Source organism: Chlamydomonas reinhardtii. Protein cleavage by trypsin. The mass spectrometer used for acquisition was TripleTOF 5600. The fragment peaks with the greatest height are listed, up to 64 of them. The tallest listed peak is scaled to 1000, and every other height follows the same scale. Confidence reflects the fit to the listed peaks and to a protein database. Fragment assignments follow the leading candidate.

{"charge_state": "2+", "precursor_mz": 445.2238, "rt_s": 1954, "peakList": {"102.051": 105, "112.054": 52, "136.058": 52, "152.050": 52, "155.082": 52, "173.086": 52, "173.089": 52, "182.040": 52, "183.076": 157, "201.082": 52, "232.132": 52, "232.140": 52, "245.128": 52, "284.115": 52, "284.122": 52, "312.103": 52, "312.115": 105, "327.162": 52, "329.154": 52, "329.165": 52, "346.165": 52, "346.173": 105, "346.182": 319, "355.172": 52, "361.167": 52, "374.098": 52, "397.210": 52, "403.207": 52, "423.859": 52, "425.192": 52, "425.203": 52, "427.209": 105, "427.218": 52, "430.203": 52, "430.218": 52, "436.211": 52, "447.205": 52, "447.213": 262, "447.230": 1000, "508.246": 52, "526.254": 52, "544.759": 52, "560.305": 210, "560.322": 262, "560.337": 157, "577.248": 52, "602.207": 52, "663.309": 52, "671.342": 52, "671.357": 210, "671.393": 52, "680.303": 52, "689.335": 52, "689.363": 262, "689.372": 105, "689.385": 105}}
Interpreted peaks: 173.089 a2, 183.076 b2-H2O, 232.140 y2, 312.115 b3-H2O, 329.154 y3-NH3, 346.182 y3, 425.203 b4-H2O, 430.203 y4-NH3, 447.230 y4, 526.254 b5-H2O, 671.342 y6-H2O
First choice: EAELTNGR - 99%
Modifications: none
Calculated mass: 888.4301 Da
Explained intensity: 35%
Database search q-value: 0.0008
Order not shown by the fragments: E1-L4, G7-R8